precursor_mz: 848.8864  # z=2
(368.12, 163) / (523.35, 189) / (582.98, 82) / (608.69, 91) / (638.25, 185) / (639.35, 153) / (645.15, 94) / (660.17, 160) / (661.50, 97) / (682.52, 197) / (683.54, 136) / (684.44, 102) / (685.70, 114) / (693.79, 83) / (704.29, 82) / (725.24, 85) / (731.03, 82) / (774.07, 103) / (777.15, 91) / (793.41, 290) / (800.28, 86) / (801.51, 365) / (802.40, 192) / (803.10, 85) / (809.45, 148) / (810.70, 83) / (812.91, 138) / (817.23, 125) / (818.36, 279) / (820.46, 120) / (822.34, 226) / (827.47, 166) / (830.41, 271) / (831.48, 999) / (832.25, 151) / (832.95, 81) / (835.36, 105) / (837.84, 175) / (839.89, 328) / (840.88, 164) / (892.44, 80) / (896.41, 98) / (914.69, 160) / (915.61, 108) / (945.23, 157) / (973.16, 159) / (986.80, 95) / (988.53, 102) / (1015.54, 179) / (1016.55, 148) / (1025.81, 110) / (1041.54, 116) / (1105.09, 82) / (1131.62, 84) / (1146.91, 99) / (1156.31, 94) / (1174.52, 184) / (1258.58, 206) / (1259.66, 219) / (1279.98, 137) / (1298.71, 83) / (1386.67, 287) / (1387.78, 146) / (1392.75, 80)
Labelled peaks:
ion	m/z
b(3)	368.12
y(4)	523.35
y(5)	638.25
b(6)	682.52
y(6)	801.51
y(6) M+1	802.40
parent-H2O^2	839.89
b(8)	896.41
y(8)	1015.54
b(9)-H2O	1041.54
b(10)	1174.52
y(10)	1258.58
y(12)	1386.67
y(12) M+1	1387.78
Best match: FYGAQDTLYDYQGR [0.99]
Modifications: none | Mass error: +3.1 ppm | Explained intensity: 28% | Cleavages seen: 7 of 13 | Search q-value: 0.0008 | Protein: Pectinesterase (KP509_19G035900, A0A8T2SJM9) | Residues: 223-236 | Protein's organism: Ceratopteris richardii | Residues whose order the peaks leave open: F1-Y2, Q5-D6, T7-L8, Y11-R14

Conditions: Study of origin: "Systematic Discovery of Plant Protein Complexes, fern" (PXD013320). Source species: Ceratopteris richardii. Sample conditions: run type: fraction series; material: frond extract; extract: native extract, size exclusion chromatography. Proteins were digested with trypsin. Acquisition instrument: Orbitrap Fusion. Fragment masses are of low resolution, good to about 0.5 m/z.